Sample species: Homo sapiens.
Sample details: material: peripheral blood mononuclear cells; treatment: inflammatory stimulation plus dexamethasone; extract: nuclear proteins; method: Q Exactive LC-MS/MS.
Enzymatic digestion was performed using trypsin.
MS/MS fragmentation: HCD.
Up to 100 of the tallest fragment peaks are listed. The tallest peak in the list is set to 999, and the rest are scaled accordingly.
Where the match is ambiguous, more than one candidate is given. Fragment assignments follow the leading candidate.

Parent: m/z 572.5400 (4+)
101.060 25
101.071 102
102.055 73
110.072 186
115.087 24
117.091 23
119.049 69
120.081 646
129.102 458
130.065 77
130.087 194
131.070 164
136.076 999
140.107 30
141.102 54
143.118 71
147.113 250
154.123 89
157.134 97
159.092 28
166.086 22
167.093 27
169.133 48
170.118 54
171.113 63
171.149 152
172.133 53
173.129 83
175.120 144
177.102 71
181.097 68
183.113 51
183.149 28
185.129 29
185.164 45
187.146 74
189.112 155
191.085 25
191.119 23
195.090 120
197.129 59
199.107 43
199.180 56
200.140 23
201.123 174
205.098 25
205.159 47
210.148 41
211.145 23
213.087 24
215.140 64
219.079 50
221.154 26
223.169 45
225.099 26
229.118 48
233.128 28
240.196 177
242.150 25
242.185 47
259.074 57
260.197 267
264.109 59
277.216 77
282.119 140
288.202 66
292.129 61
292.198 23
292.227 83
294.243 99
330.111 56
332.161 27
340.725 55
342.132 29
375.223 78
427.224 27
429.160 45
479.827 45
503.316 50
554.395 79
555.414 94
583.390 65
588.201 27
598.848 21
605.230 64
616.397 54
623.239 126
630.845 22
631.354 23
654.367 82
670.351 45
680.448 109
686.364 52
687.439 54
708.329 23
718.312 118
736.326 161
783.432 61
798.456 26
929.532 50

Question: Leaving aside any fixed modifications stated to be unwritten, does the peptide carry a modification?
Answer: Yes. The peptide carries the following: oxidation on M10.

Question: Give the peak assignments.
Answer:
101.071	Q immonium
102.055	E immonium
110.072	H immonium
129.102	y1-18
130.087	y1-17
136.076	Y immonium
147.113	y1
167.093	a2
195.090	b2
242.185	y2-18
260.197	y2
264.109	b3-18
282.119	b3
332.161	internal M(ox)AL
342.132	internal PED
375.223	y3
429.160	internal SPED
503.316	y4
598.848	y11-64(2+)
605.230	b6-18
616.397	y5
623.239	b6
630.845	y11(2+)
686.364	y12-17(2+)
687.439	y6
708.329	a7
718.312	b7-18
736.326	b7
929.532	y8

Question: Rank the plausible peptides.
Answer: GHSPEDIYQM(ox)ALNQALKDLK
How sure: confident, 99%
Next best: -

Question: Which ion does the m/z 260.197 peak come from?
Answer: The identity of the m/z 260.197 peak is y2: the last 2 residues (LK), charge 1+.

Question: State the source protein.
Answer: L-amino-acid oxidase (IL4I1, Q96RQ9), residues 176 to 195.